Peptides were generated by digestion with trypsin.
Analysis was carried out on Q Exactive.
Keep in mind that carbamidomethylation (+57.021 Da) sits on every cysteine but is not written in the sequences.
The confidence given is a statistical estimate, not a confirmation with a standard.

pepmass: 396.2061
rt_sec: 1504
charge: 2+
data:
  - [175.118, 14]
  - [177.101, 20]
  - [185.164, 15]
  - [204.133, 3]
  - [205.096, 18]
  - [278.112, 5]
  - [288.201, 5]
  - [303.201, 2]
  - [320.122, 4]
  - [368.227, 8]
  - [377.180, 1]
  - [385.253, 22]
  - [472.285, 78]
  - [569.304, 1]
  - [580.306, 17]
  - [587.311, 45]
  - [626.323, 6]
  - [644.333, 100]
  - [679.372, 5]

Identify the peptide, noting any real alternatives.
FGDSPIR, confident

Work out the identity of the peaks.
mz,ion
175.118,y1+
288.201,y2+
385.253,y3+
472.285,y4+
587.311,y5+
644.333,y6+
205.096,b2+
320.122,b3+
368.227,y3-NH3+
569.304,y5-H2O+
626.323,y6-H2O+
177.101,a2+

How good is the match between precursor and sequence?
Since the calculated m/z is 396.2060, the error works out to +0.4 ppm.